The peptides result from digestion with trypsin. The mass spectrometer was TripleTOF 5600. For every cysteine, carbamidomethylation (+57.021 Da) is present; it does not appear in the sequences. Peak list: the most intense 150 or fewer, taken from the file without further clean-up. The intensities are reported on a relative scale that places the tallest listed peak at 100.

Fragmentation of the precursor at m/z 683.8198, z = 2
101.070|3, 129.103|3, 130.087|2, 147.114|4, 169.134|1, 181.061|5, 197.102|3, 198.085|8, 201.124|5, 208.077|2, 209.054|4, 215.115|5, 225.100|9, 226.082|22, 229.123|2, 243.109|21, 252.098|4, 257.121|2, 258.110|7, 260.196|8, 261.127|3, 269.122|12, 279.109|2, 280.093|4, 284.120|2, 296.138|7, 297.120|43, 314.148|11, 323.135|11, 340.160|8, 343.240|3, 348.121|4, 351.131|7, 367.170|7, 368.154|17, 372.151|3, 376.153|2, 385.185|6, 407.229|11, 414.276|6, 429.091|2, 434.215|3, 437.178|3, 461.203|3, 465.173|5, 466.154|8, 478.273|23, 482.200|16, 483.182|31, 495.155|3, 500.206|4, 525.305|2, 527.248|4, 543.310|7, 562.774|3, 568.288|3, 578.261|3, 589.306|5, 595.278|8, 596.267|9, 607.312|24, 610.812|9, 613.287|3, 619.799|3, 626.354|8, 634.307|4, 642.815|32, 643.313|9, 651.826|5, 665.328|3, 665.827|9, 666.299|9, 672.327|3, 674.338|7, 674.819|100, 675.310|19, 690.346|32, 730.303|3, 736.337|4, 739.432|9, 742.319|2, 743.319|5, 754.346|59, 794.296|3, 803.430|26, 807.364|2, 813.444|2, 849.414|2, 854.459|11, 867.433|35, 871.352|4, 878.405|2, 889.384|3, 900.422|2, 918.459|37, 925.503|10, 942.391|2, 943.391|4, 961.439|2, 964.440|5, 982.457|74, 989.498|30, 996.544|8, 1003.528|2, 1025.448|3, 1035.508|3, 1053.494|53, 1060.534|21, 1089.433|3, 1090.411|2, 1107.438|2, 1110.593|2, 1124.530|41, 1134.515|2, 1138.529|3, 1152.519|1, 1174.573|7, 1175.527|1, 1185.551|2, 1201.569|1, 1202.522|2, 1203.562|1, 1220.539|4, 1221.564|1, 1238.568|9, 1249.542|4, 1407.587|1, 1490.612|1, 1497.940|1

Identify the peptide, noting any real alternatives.
QNAADIM[Oxidation]EAM[Oxidation]LK
Chance of being right: 99%
Next best: n/a

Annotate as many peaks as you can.
674.819 = precursor-18(2+); 982.457 = y8; 754.346 = y6; 1053.494 = y9; 297.120 = b3-17; 1124.530 = y10; 918.459 = y8-64; 867.433 = y7; 690.346 = y6-64; 483.182 = b5-17; 989.498 = y9-64; 803.430 = y7-64; 607.312 = y5; 478.273 = y4; 226.082 = b2-17; 243.109 = b2; 1060.534 = y10-64; 675.310 = precursor-17(2+); 368.154 = b4-17; 482.200 = b5-18; 314.148 = b3; 407.229 = y3; 225.100 = b2-18; 1238.568 = y11; 596.267 = b6-17; 595.278 = b6-18; 260.196 = y2; 296.138 = b3-18; 367.170 = b4-18; 543.310 = y5-64; 258.110 = internal AAD; 1174.573 = y11-64; 385.185 = b4; 964.440 = y8-18; 215.115 = a2; 589.306 = y5-18; 651.826 = precursor-64(2+); 147.114 = y1; 500.206 = b5; 348.121 = internal M[Oxidation]EA; 736.337 = y6-18; 943.391 = b9-17; 527.248 = y9(2+); 871.352 = b8-18; 1220.539 = b11; 495.155 = internal M[Oxidation]EAM[Oxidation]; 1089.433 = b10-18; 101.070 = a1; 372.151 = internal NAAD; 129.103 = y1-18; 261.127 = internal IM[Oxidation]; 434.215 = y7(2+); 461.203 = internal IM[Oxidation]EA; 562.774 = y10(2+); 613.287 = b6; 619.799 = y11(2+); 889.384 = b8; 942.391 = b9-18; 376.153 = internal DIM[Oxidation]; 1090.411 = b10-17; 742.319 = b7-18; 849.414 = y7-18; 1202.522 = b11-18; 130.087 = y1-17; 1107.438 = b10; 1221.564 = y11-17

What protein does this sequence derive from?
A-kinase anchoring protein 4 (AKAP4, A0A286ZWH7), residues 423 to 434.

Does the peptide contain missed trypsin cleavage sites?
The peptide contains none.

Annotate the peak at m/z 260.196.
The peak at m/z 260.196 is assigned to y2, which represents the last 2 residues (LK), charge 1+.

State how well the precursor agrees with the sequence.
Against the calculated m/z of 683.8207, the error is -1.3 ppm.